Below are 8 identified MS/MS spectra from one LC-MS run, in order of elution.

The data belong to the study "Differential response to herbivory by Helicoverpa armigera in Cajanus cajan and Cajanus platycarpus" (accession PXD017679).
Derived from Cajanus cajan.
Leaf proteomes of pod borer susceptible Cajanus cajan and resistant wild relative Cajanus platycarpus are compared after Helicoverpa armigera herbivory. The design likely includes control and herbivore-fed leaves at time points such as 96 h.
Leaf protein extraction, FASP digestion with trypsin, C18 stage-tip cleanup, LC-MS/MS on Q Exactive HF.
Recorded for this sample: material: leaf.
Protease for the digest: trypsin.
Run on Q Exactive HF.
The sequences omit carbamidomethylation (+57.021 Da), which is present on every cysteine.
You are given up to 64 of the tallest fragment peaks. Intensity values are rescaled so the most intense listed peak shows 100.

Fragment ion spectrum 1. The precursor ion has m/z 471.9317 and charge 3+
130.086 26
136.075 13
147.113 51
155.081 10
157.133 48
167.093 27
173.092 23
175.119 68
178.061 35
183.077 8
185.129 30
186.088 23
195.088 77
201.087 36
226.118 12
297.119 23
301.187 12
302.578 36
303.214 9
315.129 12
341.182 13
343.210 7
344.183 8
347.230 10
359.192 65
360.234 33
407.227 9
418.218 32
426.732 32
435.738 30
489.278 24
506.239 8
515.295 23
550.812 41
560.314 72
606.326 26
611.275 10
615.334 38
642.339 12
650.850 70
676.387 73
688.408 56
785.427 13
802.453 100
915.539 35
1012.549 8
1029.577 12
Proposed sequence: IAEANLNKAEGKR
P(correct): 0.99
Marked peaks:
m/z 157.133: a2
m/z 173.092: internal-AE-CO
m/z 175.119: y1
m/z 183.077: internal-AE-H2O
m/z 185.129: b2
m/z 186.088: internal-AN
m/z 201.087: internal-AE
m/z 297.119: internal-EAN-H2O
m/z 303.214: y2
m/z 315.129: internal-EAN
m/z 343.210: y3-NH3
m/z 360.234: y3
m/z 489.278: y4
m/z 515.295: y9++
m/z 550.812: y10++
m/z 560.314: y5
m/z 606.326: y11-H2O++
m/z 615.334: y11++
m/z 642.339: y12-NH3++
m/z 650.850: y12++
m/z 688.408: y6
m/z 785.427: y7-NH3
m/z 802.453: y7
m/z 915.539: y8
m/z 1012.549: y9-NH3
m/z 1029.577: y9

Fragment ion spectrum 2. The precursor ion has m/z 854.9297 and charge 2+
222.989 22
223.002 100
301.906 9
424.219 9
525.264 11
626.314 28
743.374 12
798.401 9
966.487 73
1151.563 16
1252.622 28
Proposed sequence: KNDVTGQPATATTGGYK
P(correct): 0.90
Marked peaks:
m/z 424.219: y4
m/z 525.264: y5
m/z 626.314: y6
m/z 743.374: b7
m/z 798.401: y8
m/z 966.487: y10
m/z 1151.563: y12
m/z 1252.622: y13

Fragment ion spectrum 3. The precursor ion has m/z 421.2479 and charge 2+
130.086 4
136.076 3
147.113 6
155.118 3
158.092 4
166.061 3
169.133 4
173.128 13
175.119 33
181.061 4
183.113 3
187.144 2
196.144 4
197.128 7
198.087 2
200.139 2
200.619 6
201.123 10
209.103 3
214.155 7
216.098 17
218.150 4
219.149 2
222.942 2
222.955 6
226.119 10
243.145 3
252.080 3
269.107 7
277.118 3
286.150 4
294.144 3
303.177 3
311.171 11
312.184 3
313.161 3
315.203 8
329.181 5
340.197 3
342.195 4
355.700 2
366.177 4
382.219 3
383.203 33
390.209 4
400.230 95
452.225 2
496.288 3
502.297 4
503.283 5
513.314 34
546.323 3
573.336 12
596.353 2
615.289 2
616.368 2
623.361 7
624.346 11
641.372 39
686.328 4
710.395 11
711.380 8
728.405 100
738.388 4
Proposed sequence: ISQIPQR
P(correct): 0.99
Marked peaks:
m/z 158.092: y1-NH3
m/z 173.128: a2
m/z 175.119: y1
m/z 183.113: b2-H2O
m/z 198.087: internal-SQ-H2O
m/z 201.123: b2
m/z 216.098: internal-SQ
m/z 226.119: internal-PQ
m/z 286.150: y2-NH3
m/z 303.177: y2
m/z 311.171: b3-H2O
m/z 329.181: b3
m/z 355.700: y6-H2O++
m/z 382.219: y3-H2O
m/z 383.203: y3-NH3
m/z 400.230: y3
m/z 496.288: y4-NH3
m/z 513.314: y4
m/z 624.346: y5-NH3
m/z 641.372: y5
m/z 710.395: y6-H2O
m/z 711.380: y6-NH3
m/z 728.405: y6

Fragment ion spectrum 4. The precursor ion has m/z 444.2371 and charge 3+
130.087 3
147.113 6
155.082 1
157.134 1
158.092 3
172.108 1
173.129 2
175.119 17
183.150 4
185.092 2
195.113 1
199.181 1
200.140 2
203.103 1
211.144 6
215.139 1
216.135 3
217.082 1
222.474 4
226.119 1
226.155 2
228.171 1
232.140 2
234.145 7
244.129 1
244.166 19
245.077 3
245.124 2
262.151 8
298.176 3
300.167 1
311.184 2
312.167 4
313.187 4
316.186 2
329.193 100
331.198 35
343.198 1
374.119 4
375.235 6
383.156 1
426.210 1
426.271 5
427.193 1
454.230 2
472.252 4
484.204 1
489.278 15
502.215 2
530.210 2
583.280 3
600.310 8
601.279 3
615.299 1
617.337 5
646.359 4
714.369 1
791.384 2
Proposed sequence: VKDEELQNLSR
P(correct): 0.99
Marked peaks:
m/z 158.092: y1-NH3
m/z 175.119: y1
m/z 211.144: b2-NH3
m/z 228.171: b2
m/z 245.124: y2-NH3
m/z 262.151: y2
m/z 300.167: y5-H2O++
m/z 343.198: b3
m/z 374.119: internal-DEE
m/z 375.235: y3
m/z 454.230: b4-H2O
m/z 472.252: y4-NH3
m/z 489.278: y4
m/z 502.215: internal-KDEE
m/z 600.310: y5-NH3
m/z 601.279: b5
m/z 617.337: y5
m/z 714.369: b6

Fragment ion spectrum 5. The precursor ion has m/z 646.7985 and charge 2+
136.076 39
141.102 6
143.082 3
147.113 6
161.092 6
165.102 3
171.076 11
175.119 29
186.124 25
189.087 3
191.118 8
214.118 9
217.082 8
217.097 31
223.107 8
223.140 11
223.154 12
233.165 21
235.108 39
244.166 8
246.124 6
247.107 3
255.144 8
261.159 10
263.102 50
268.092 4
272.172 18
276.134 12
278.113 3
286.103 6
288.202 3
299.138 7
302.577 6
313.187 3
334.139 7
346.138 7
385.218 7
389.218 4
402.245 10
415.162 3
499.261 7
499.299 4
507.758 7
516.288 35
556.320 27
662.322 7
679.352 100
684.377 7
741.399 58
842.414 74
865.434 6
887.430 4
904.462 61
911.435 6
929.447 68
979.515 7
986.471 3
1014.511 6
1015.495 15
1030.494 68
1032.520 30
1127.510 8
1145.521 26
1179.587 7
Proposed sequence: FDTSYYNNLR
P(correct): 0.99
Marked peaks:
m/z 136.076: Imm-Y
m/z 161.092: internal-TS-CO
m/z 171.076: internal-TS-H2O
m/z 175.119: y1
m/z 189.087: internal-TS
m/z 217.082: internal-DT
m/z 235.108: a2
m/z 263.102: b2
m/z 278.113: internal-YN
m/z 288.202: y2
m/z 346.138: b3-H2O
m/z 385.218: y3-NH3
m/z 402.245: y3
m/z 499.261: y4-NH3
m/z 516.288: y4
m/z 662.322: y5-NH3
m/z 679.352: y5
m/z 842.414: y6
m/z 911.435: y7-H2O
m/z 929.447: y7
m/z 1030.494: y8
m/z 1127.510: y9-H2O
m/z 1145.521: y9
Further peaks fit a co-eluting peptide: IFQYGQGGGIPR, 2+, precursor 646.84. Ions: b2 261.159, y2 272.172, b3 389.218, y5 499.299, y6 556.320, y7 684.377, y8 741.399, y9 904.462, y10 1032.520, y11 1179.587

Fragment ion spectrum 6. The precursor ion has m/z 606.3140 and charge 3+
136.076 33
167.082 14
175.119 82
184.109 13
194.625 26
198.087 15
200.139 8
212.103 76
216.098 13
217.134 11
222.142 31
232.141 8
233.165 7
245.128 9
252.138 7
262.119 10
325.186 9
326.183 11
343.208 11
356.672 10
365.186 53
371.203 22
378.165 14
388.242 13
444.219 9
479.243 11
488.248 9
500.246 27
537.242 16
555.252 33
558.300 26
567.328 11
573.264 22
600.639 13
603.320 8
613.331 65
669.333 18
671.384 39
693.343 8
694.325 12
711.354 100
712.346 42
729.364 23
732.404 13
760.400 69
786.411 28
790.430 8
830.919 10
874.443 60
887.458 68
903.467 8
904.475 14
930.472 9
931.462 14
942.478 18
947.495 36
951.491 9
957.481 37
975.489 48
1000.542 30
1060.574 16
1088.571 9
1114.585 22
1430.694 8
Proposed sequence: RVDELFNTIPEDGRR
P(correct): 0.99
Marked peaks:
m/z 175.119: y1
m/z 194.625: y3++
m/z 198.087: internal-NT-H2O
m/z 216.098: internal-NT
m/z 252.138: y4++
m/z 262.119: internal-FN
m/z 343.208: a3
m/z 356.672: y6-NH3++
m/z 365.186: y6++
m/z 371.203: b3
m/z 388.242: y3
m/z 479.243: b8-H2O++
m/z 488.248: b8++
m/z 500.246: b4
m/z 555.252: internal-PEDGR
m/z 600.639: prec-NH3+++
m/z 613.331: b5
m/z 711.354: y6-H2O
m/z 729.364: y6
m/z 732.404: a6
m/z 760.400: b6
m/z 830.919: y14++
m/z 874.443: b7
m/z 947.495: a8
m/z 957.481: b8-H2O
m/z 975.489: b8
m/z 1060.574: a9
m/z 1088.571: b9

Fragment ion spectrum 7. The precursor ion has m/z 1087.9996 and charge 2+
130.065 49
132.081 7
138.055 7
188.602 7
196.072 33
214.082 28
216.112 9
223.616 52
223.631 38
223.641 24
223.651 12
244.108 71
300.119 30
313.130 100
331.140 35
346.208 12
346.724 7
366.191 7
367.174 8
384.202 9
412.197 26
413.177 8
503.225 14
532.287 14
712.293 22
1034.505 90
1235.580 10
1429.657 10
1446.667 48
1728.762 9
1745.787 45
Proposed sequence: GWSVPSDPNSNPYNQWAQK
P(correct): 0.90
Marked peaks:
m/z 216.112: a2
m/z 244.108: b2
m/z 300.119: internal-PSD
m/z 313.130: b3-H2O
m/z 331.140: b3
m/z 346.208: y3
m/z 412.197: b4-H2O
m/z 413.177: internal-PNSN
m/z 503.225: internal-PYNQ
m/z 532.287: y4
m/z 1034.505: y8
m/z 1235.580: y10
m/z 1429.657: y12-NH3
m/z 1446.667: y12
m/z 1728.762: y15-NH3
m/z 1745.787: y15

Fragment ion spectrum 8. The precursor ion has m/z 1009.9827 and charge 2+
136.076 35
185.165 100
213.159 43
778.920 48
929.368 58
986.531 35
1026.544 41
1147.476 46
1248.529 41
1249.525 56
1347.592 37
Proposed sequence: IVLNTMVTAFSEYCENK
P(correct): 0.90
Marked peaks:
m/z 136.076: Imm-Y
m/z 185.165: a2
m/z 213.159: b2
m/z 929.368: y7
m/z 1147.476: y9
m/z 1248.529: y10
m/z 1249.525: y10 M+1
m/z 1347.592: y11